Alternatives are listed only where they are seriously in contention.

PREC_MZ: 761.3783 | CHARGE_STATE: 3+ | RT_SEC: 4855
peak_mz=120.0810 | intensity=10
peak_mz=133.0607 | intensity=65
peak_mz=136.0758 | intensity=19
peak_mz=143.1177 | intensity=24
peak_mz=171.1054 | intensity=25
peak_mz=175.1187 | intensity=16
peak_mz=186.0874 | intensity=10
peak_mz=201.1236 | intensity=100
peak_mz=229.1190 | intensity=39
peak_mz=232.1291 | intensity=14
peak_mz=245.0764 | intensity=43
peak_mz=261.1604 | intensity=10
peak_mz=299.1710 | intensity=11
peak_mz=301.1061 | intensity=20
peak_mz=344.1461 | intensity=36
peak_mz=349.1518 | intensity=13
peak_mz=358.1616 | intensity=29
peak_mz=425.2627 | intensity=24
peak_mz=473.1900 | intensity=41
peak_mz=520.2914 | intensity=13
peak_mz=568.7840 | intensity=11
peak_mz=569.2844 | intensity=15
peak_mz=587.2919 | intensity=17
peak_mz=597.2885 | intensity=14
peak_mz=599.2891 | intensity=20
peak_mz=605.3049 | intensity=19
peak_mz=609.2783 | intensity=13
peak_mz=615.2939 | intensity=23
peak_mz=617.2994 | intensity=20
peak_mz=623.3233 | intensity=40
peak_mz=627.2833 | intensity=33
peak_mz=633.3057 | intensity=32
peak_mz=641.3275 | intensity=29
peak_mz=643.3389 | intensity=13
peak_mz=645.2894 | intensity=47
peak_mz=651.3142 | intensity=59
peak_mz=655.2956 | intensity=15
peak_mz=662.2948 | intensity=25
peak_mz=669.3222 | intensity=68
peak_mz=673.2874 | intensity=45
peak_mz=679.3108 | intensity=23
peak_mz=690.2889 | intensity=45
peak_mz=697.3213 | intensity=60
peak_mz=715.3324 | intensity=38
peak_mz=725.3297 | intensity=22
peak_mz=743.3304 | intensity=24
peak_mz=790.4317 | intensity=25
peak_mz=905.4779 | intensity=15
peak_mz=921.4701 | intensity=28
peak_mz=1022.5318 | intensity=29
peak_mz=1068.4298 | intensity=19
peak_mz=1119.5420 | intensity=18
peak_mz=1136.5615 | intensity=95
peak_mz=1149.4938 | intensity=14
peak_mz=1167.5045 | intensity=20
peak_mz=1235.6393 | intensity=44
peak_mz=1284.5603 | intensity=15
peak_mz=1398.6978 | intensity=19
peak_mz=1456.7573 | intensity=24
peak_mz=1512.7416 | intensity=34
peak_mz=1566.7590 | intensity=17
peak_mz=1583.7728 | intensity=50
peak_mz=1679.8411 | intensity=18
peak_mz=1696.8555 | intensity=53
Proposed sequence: DLDEILANYVNTMEHVHLR (near certain)
Molecular formula: C99H156N28O32S
Precursor mass error: -1.3 ppm
Cleavages seen: 14 of 18
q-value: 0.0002
Residues whose order the peaks leave open: D1-L2, E14-V16, H17-L18
Fragment ions: y1 175.1187, y3 425.2627, y6 790.4317, y7 921.4701, y8 1022.5318, y9 1136.5615, y9 2+ 568.7840, y10 1235.6393, y11 1398.6978, y12 1512.7416, y13 1583.7728, y14 1696.8555, y15 2+ 905.4779, b2 229.1190, b3 344.1461, b4 473.1900, y9-NH3 1119.5420, y13-NH3 1566.7590, y14-NH3 1679.8411, a2 201.1236, int LAN 299.1710, int ANY 349.1518, int LDE 358.1616, immonium Y 136.0758, y9 2+ isotope 569.2844

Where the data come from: The proteins were cleaved with trypsin.